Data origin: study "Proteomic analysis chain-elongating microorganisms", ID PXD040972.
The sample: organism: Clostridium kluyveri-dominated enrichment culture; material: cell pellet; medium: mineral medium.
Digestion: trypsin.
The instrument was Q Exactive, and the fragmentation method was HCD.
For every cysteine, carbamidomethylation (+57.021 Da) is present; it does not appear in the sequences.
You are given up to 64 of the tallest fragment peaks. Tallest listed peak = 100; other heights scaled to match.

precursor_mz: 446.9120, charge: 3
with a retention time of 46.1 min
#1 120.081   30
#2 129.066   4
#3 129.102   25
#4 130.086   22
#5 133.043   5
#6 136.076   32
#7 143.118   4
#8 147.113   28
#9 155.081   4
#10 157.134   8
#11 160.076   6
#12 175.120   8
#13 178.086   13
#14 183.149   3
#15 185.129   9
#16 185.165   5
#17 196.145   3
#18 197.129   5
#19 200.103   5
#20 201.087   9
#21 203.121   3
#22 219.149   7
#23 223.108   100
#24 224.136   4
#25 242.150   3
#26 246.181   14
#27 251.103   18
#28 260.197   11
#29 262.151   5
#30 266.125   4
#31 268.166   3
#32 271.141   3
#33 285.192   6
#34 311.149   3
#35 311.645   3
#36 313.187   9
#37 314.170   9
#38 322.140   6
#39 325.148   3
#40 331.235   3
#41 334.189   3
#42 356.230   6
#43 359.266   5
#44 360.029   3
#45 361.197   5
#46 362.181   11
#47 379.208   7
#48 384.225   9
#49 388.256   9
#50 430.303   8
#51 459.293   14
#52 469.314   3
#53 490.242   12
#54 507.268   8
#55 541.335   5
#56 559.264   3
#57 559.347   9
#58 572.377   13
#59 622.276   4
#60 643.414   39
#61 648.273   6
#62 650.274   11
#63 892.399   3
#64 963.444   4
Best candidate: QIHQCIEALVK - 0.99
Theoretical neutral mass: 1337.7126 Da
Precursor mass error: +1.2 ppm
Share of listed intensity explained: 30%
Backbone bonds with an ion: 8 of 10
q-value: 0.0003
Ion assignments:
| m/z | ion |
|---|---|
| 129.102 | y1-H2O |
| 130.086 | y1-NH3 |
| 133.043 | imm(C(cam)) |
| 147.113 | y1 |
| 242.150 | b2 |
| 246.181 | y2 |
| 314.170 | internal IEA |
| 325.148 | b5-H2O²⁺ |
| 359.266 | y3 |
| 361.197 | b3-H2O |
| 362.181 | b3-NH3 |
| 379.208 | b3 |
| 430.303 | y4 |
| 490.242 | b4-NH3 |
| 507.268 | b4 |
| 541.335 | y5-H2O |
| 559.347 | y5 |
| 650.274 | b5-NH3 |
| 892.399 | b7-NH3 |
| 963.444 | b8-NH3 |